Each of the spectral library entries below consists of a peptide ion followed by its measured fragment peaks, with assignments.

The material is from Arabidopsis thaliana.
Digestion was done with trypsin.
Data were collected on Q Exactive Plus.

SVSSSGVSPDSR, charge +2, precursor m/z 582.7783
82.842 1
84.081 2
87.056 3
97.523 3
114.092 3
129.102 2
145.062 1 SG internal
147.076 7 SS-CO internal
147.113 2
156.583 1
157.060 4 SS-H2O internal
159.113 100 a2
175.071 8 SS internal
175.119 4 y1
187.108 51 b2
201.123 2
226.119 2 SGV-H2O internal
229.118 2
244.092 6
244.130 2 SGV internal
256.129 5 b3-H2O
262.151 37 y2
262.178 1
274.139 10 b3
295.141 2
301.113 2
313.116 2
313.151 2
316.148 2
319.124 2 SSSG internal
325.152 3
336.124 2
341.143 2
343.160 4 b4-H2O
382.172 2
393.691 3 y8-H2O(2+)
394.173 1
400.182 3
412.179 2
430.198 2 b5-H2O
437.202 1 y9-H2O(2+)
452.180 2
457.204 4 y4-NH3
469.203 2
474.231 14 y4
487.213 2 b6-H2O
561.262 39 y5
660.329 10 y6
692.466 2
717.351 35 y7
804.385 28 y8
855.399 2
891.413 20 y9
905.844 2
942.424 5
960.425 3
978.248 3
978.448 63 y10
Probability correct: 0.99